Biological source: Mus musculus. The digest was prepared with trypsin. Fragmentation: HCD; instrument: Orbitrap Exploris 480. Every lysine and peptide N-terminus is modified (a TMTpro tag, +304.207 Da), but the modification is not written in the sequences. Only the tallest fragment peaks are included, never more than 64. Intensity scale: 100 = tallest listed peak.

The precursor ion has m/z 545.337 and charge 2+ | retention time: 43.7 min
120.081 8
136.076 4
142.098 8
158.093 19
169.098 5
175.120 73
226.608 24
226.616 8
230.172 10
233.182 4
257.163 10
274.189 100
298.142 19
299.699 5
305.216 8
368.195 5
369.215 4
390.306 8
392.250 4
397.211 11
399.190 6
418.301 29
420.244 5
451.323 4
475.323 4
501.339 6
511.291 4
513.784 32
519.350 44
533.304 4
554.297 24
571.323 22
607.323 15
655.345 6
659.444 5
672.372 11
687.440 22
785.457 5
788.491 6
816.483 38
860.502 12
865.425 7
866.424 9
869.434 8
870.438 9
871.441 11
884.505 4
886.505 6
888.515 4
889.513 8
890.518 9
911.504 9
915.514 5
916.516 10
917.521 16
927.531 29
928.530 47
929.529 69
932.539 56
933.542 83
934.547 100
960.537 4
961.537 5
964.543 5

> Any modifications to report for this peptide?
Modifications to report: none.

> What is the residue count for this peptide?
7 amino acid residues.

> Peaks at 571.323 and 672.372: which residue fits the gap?
Gap of 101.049 observed, consistent with residue mass 101.048 for threonine (T).

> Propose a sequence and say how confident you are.
  LTPAEVR (95%)

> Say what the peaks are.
{"y2": 274.189, "y1": 175.120, "b2": 519.350, "b5": 816.483, "b1": 418.301, "y5-NH3": 554.297, "y5": 571.323, "b4": 687.440, "int(PAE)": 298.142, "y1-NH3": 158.093, "int(PAEV)": 397.211, "y6": 672.372, "y2-NH3": 257.163, "cleaved tag": 305.216, "a1": 390.306, "b2-H2O": 501.339, "a5": 788.491, "int(TPAE)": 399.190, "y6-NH3": 655.345, "a4": 659.444}

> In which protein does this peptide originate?
Conserved oligomeric Golgi complex subunit 4 (Cog4, Q8R1U1), residues 760 to 766.